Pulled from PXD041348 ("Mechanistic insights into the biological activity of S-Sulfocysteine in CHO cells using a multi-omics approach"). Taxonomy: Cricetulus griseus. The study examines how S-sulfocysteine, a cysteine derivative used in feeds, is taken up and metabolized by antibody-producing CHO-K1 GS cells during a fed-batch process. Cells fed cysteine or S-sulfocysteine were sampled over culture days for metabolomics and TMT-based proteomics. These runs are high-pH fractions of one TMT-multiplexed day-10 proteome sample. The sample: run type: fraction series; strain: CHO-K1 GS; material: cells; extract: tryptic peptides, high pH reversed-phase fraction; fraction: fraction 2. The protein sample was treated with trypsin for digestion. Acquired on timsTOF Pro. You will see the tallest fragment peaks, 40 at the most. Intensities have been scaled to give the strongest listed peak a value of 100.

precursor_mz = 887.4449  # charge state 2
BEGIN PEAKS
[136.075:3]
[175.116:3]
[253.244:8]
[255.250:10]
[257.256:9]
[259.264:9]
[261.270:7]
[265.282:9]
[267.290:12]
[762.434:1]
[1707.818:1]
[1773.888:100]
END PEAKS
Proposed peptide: (+304.21)-GVVSDNC(+57.02)YPFVGR (confidence 60%)
Observed mass: 1772.875 Da
Labelled peaks: immonium Y = 136.075, y1 = 175.116, b5 = 762.434, precursor = 1773.888